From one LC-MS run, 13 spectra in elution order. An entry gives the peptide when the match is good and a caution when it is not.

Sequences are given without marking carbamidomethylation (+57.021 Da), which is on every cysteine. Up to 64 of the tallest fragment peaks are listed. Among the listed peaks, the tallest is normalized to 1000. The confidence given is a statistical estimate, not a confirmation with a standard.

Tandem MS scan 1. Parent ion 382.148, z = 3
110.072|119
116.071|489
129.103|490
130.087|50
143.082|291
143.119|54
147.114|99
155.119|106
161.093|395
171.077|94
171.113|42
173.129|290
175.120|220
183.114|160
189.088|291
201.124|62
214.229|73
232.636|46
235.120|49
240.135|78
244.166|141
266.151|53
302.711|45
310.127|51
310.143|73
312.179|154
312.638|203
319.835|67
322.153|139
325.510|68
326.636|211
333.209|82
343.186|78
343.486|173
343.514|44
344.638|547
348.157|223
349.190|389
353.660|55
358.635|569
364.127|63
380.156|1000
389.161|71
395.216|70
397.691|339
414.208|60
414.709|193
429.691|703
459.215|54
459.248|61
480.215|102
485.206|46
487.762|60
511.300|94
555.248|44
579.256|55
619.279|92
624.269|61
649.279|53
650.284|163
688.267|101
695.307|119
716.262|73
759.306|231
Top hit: STVAS(ph)CM(ox)HR
Estimated confidence: confident, 99%
Bonds covered: 5 of 8
Precursor neutral mass: 1143.422 Da
Annotated peaks:
175.12 y1 +R
312.18 y2 +H
459.22 y3 +M(ox)
310.13 y4^2 +C
189.09 b2 +ST
395.22 y3-CH4SO
555.25 y4-CH4SO
688.27 y5-H3PO4
344.64 y5-H3PO4^2
759.31 y6-H3PO4
380.16 y6-H3PO4^2
429.69 y7-H3PO4^2
480.22 y8-H3PO4^2
171.08 b2-H2O
161.09 a2
110.07 imm. H

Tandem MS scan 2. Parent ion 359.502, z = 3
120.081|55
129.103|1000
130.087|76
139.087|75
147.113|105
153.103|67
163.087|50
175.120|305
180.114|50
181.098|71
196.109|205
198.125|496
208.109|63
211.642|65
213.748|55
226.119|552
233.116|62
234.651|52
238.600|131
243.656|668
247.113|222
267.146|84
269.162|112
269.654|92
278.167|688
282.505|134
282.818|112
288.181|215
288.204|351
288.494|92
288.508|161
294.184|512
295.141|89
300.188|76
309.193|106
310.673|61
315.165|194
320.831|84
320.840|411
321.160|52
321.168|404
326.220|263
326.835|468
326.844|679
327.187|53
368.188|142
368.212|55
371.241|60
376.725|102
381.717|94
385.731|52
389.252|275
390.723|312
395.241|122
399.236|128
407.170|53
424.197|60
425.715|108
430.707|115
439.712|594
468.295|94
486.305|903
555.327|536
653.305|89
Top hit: KS(ph)KS(ph)PTLR
Estimated confidence: confident, 99%
Bonds covered: 5 of 7
Precursor neutral mass: 1075.484 Da
Annotated peaks:
175.12 y1 +R
288.20 y2 +L
389.25 y3 +T
486.31 y4 +P
243.66 y4^2
653.31 y5 +S(ph)
424.20 b3 +KS(ph)K
371.24 y3-H2O
468.30 y4-H2O
234.65 y4-H2O^2
555.33 y5-H3PO4
278.17 y5-H3PO4^2
425.72 y7-H3PO4^2
198.13 b2-H3PO4
326.22 b3-H3PO4
407.17 b3-NH3
247.11 b4-H3PO4^2
326.84 precursor-H3PO4^3

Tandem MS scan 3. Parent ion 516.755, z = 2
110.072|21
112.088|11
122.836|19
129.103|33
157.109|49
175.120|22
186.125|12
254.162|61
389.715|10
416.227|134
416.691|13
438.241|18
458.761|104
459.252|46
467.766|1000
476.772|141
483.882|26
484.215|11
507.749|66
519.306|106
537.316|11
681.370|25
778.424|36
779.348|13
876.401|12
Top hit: RPPVS(ph)PSGR
Estimated confidence: probable, 95%
Bonds covered: 4 of 8
Precursor neutral mass: 1031.495 Da
Annotated peaks:
175.12 y1 +R
416.23 y4 +PSG
779.35 y7 +PVS(ph)
876.40 y8 +P
254.16 b2 +RP
157.11 y1-H2O
681.37 y7-H3PO4
778.42 y8-H3PO4
389.72 y8-H3PO4^2
519.31 b5-H3PO4
467.77 precursor-H3PO4^2
507.75 precursor-H2O^2
112.09 imm. R-NH3

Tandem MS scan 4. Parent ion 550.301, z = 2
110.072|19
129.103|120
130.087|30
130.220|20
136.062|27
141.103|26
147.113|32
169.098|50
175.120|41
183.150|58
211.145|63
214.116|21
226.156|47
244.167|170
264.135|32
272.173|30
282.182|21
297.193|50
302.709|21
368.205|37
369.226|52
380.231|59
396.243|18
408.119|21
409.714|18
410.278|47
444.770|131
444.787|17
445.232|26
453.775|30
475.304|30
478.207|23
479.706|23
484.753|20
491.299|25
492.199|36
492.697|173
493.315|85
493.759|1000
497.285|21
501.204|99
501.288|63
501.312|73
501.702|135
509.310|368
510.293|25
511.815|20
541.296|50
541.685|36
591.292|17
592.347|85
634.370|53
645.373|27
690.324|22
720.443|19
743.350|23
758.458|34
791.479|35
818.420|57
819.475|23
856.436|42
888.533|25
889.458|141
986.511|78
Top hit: IPAKT(ph)PPAPK
Estimated confidence: confident, 99%
Bonds covered: 7 of 9
Precursor neutral mass: 1098.587 Da
Annotated peaks:
147.11 y1 +K
244.17 y2 +P
509.31 y5 +PPA
690.32 y6 +T(ph)
818.42 y7 +K
409.71 y7^2
889.46 y8 +A
445.23 y8^2
986.51 y9 +P
493.76 y9^2
211.15 b2 +IP
282.18 b3 +A
410.28 b4 +K
591.29 b5 +T(ph)
856.44 b8 +PPA
129.10 y1-H2O
130.09 y1-NH3
226.16 y2-H2O
297.19 y3-H2O
592.35 y6-H3PO4
720.44 y7-H3PO4
791.48 y8-H3PO4
396.24 y8-H3PO4^2
888.53 y9-H3PO4
444.77 y9-H3PO4^2
484.75 y9-H2O^2
493.32 b5-H3PO4
758.46 b8-H3PO4
183.15 a2
501.31 precursor-H3PO4^2
541.30 precursor-H2O^2
141.10 int. PA-CO
169.10 int. PA
478.21 int. PAKT(ph)

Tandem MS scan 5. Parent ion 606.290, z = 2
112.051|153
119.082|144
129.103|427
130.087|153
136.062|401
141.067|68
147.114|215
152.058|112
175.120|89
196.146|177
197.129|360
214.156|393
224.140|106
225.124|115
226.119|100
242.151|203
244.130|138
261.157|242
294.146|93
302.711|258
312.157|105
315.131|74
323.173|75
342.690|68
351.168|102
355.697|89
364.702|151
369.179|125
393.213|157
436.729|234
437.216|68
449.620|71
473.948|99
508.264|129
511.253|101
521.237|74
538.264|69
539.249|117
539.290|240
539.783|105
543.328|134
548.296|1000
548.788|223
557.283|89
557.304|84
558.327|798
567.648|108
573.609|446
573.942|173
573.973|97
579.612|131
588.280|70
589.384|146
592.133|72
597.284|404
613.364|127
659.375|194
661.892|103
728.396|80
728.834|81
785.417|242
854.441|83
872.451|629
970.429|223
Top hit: QLSGS(ph)TPSLNK
Estimated confidence: probable, 95%
Bonds covered: 5 of 10
Precursor neutral mass: 1210.565 Da
Annotated peaks:
147.11 y1 +K
261.16 y2 +N
558.33 y5 +PSL
659.38 y6 +T
970.43 y9 +SGS(ph)
242.15 b2 +QL
129.10 y1-H2O
130.09 y1-NH3
244.13 y2-NH3
728.40 y7-H3PO4
364.70 y7-H3PO4^2
785.42 y8-H3PO4
393.21 y8-H3PO4^2
872.45 y9-H3PO4
436.73 y9-H3PO4^2
224.14 b2-H2O
225.12 b2-NH3
312.16 b3-NH3
369.18 b4-NH3
214.16 a2
557.30 precursor-H3PO4^2
597.28 precursor-H2O^2

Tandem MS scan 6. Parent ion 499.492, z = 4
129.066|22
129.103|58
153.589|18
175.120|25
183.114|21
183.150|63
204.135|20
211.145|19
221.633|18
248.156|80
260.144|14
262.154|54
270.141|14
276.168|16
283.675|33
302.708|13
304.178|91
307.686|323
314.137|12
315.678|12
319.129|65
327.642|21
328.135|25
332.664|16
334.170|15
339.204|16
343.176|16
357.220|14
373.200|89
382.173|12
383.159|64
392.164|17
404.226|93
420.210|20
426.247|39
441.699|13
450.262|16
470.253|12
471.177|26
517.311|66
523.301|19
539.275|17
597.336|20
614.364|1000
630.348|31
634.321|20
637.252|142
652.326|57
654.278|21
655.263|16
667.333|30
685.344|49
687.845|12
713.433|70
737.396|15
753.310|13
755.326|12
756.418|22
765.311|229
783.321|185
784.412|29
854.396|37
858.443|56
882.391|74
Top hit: SRLS(ph)PAGEMKPMPLSEGK
Estimated confidence: probable, 85%
Alternatives: S(ph)RLSPAGEMKPMPLSEGK - unlikely, 5%
Bonds covered: 7 of 17
Precursor neutral mass: 1993.939 Da
Annotated peaks, taking the likeliest candidate:
204.14 y2 +GK
420.21 y4 +SE
630.35 y6 +PL
315.68 y6^2
858.44 y8 +PM
373.20 y10^3 +MK
652.33 y12^2 +GE
687.85 y13^2 +A
129.10 y1-H2O
426.25 b4-H3PO4
523.30 b5-H3PO4
262.15 b5-H3PO4^2
634.32 b12-H3PO4^2

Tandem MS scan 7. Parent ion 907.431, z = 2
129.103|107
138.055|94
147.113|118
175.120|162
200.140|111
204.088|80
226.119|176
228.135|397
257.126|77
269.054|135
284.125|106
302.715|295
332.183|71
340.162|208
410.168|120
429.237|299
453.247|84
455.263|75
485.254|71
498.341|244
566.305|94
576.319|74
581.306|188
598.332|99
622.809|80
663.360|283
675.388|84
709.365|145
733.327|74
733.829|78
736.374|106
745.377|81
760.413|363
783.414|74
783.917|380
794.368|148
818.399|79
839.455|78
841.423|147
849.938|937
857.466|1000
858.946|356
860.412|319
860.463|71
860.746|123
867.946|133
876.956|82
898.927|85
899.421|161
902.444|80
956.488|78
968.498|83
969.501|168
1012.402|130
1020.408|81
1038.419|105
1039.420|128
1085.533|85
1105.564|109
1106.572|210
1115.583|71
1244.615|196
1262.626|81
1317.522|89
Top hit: LNINS(ph)SPDEHEPLLR
Estimated confidence: possible, 45%
Alternatives: LNINSS(ph)PDEHEPLLR - possible, 45%
Precursor neutral mass: 1812.847 Da
Annotated peaks, taking the likeliest candidate:
175.12 y1 +R
498.34 y4 +PLL
1105.56 y9
228.14 b2 +LN
455.26 b4 +IN
200.14 a2

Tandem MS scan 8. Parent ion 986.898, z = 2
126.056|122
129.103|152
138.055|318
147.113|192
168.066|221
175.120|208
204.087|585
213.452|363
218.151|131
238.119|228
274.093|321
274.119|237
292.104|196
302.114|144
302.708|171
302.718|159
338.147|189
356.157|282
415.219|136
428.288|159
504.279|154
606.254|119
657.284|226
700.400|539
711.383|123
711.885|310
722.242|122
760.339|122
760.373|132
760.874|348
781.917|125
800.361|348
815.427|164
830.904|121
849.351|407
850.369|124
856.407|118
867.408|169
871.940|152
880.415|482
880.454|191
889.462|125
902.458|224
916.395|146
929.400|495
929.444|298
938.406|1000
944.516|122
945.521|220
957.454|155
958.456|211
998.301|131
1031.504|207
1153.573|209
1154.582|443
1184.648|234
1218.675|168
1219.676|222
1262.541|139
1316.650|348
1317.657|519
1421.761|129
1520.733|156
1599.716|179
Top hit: SAES(ph)PTS(ph)PVTSETGSTFK
Estimated confidence: unlikely, 20%
Alternatives: S(ph)AESPTS(ph)PVTSETGSTFK - unlikely, 15%; S(ph)AES(ph)PTSPVTSETGSTFK - unlikely, 15%
Precursor neutral mass: 1971.781 Da
Annotated peaks, taking the likeliest candidate:
147.11 y1 +K
856.41 y8
957.45 y9 +T
1153.57 y11 +PV
129.10 y1-H2O
722.24 b7-H3PO4

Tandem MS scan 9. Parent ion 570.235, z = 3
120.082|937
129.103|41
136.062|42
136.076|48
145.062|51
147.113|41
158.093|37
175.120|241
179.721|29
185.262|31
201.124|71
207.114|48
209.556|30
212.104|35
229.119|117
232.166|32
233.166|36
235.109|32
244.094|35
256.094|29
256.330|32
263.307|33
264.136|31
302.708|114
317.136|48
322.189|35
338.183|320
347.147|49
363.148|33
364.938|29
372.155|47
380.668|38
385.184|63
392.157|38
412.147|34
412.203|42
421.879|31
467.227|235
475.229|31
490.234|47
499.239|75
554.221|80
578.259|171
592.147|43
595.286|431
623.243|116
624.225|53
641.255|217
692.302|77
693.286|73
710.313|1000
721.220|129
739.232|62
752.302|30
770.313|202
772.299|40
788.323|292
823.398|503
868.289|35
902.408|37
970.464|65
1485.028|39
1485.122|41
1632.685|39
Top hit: GSES(ph)PNSFLDQEYR
Estimated confidence: confident, 98%
Bonds covered: 8 of 13
Precursor neutral mass: 1707.683 Da
Annotated peaks:
175.12 y1 +R
338.18 y2 +Y
467.23 y3 +E
595.29 y4 +Q
710.31 y5 +D
823.40 y6 +L
412.20 y6^2
970.46 y7 +F
145.06 b2 +GS
739.23 b7
158.09 y1-NH3
578.26 y4-NH3
692.30 y5-H2O
693.29 y5-NH3
347.15 y5-NH3^2
256.09 b3-H2O
554.22 b6-H3PO4
641.26 b7-H3PO4
721.22 b7-H2O
788.32 b8-H3PO4
868.29 b8-H2O
201.12 int. LD-CO
207.11 int. SF-CO
212.10 int. PN
229.12 int. LD
235.11 int. SF
244.09 int. DQ
120.08 imm. F
136.08 imm. Y

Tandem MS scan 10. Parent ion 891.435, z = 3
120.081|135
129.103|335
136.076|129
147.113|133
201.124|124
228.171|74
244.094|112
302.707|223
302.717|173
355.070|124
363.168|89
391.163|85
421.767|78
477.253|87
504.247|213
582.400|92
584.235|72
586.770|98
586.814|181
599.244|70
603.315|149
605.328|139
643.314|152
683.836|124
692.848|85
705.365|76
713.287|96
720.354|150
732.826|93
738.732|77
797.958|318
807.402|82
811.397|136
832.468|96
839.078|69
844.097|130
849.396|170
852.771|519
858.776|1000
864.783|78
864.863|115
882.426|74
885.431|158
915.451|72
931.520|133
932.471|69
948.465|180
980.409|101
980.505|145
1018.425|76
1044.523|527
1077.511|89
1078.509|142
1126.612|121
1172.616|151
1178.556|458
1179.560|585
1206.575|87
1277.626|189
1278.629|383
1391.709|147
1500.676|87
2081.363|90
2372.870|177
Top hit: TGSDHTNPTS(ph)PLLVKPSDLLEENK
Estimated confidence: probable, 90%
Bonds covered: 7 of 23
Precursor neutral mass: 2671.283 Da
Annotated peaks:
147.11 y1 +K
1044.52 y9
1172.62 y10 +K
586.81 y10^2
797.96 y14^2
980.51 y17^2 +PTS(ph)
599.24 b6
713.29 b7 +N
1500.68 b14
1206.58 b22^2
129.10 y1-H2O
832.47 y15-H3PO4^2
931.52 y17-H3PO4^2
980.41 b10-H3PO4
915.45 b18-H3PO4^2
858.78 precursor-H3PO4^3
885.43 precursor-H2O^3

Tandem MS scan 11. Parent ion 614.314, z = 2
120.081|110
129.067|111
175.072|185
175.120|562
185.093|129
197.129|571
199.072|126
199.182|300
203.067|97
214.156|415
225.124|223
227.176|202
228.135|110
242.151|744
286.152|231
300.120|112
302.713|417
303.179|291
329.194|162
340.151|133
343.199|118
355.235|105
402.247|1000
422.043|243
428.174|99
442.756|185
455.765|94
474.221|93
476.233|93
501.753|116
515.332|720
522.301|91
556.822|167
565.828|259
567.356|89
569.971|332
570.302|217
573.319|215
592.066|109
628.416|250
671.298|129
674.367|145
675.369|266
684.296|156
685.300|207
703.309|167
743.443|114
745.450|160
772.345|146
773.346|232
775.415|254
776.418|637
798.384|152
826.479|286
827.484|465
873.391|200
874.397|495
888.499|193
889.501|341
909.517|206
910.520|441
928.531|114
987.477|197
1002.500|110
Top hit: GAILTTMLAT(ph)R
Estimated confidence: confident, 99%
Bonds covered: 6 of 10
Precursor neutral mass: 1226.613 Da
Annotated peaks:
175.12 y1 +R
671.30 y5
772.35 y6 +T
873.39 y7 +T
129.07 b2 +GA
242.15 b3 +I
355.24 b4 +L
329.19 y3-H3PO4
573.32 y5-H3PO4
674.37 y6-H3PO4
775.42 y7-H3PO4
888.50 y8-H3PO4
214.16 a3

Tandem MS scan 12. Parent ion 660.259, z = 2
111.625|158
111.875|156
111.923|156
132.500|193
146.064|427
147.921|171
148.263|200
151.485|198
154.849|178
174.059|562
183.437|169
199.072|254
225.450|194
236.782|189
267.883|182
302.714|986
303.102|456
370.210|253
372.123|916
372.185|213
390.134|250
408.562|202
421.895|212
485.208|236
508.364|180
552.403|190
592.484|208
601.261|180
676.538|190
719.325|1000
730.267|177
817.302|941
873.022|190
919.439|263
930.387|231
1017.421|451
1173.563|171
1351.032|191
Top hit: (ac)-MESISMMGS(ph)PK
Estimated confidence: confident, 99%
Bonds covered: 5 of 10
Precursor neutral mass: 1318.503 Da
Annotated peaks:
730.27 y6
817.30 y7 +S
930.39 y8 +I
1017.42 y9 +S
174.06 b1 +(ac)-M
303.10 b2 +E
390.13 b3 +S
370.21 y4-H3PO4
719.33 y7-H3PO4
919.44 y9-H3PO4
372.12 b3-H2O
485.21 b4-H2O
146.06 a1

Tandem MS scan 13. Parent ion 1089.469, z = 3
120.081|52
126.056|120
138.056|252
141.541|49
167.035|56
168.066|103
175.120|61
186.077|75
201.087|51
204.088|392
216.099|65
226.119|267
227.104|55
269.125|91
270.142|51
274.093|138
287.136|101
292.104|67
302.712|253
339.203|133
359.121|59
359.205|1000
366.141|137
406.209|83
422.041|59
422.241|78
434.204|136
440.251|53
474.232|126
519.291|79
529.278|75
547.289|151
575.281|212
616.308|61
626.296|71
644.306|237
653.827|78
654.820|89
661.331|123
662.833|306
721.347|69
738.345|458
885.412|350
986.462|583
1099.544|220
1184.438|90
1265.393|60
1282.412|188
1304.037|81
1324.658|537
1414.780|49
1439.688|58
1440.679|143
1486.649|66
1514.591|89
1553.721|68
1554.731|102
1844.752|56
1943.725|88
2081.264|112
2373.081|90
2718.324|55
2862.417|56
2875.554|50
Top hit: AGSAFLNPEGDS(ph)GTEAENDPQLTFYTDPSR
Estimated confidence: likely, 70%
Alternatives: AGSAFLNPEGDSGT(ph)EAENDPQLTFYTDPSR - unlikely, 30%
Precursor neutral mass: 3265.385 Da
Annotated peaks, taking the likeliest candidate:
175.12 y1 +R
359.21 y3 +PS
474.23 y4 +D
575.28 y5 +T
738.35 y6 +Y
885.41 y7 +F
986.46 y8 +T
1099.54 y9 +L
1324.66 y11 +PQ
662.83 y11^2
1439.69 y12 +D
1553.72 y13 +N
216.10 b3 +AGS
287.14 b4 +A
434.20 b5 +F
547.29 b6 +L
661.33 b7 +N
653.83 y11-H2O^2
269.13 b4-H2O
529.28 b6-H2O
644.31 b7-NH3
1486.65 b16-H3PO4
1844.75 b19-H3PO4
406.21 a5
519.29 a6
201.09 int. EA
226.12 int. PQ
227.10 int. PE
339.20 int. PQL
359.12 int. END
440.25 int. PQLT
120.08 imm. F
1554.73 y13 13C

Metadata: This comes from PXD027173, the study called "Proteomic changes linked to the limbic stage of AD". The analysed material came from Homo sapiens. Cryostat sections lysed in SDS/DTT, alkylated, ethanol precipitated; lysines chemically acetylated with NAS-d3 for global/acetylome, or Fe(III)-IMAC phosphopeptide enrichment; tryptic digestion; nanoLC C18 on Q Exactive HF-X, top20 or top15 DDA. Sample details: material: brain tissue, perirhinal cortex; clinical group: Alzheimer's disease (Braak stage III-IV); extract: Fe(III)-IMAC phosphopeptide enrichment. Digestion of the proteins employed trypsin. Acquired with HCD fragmentation.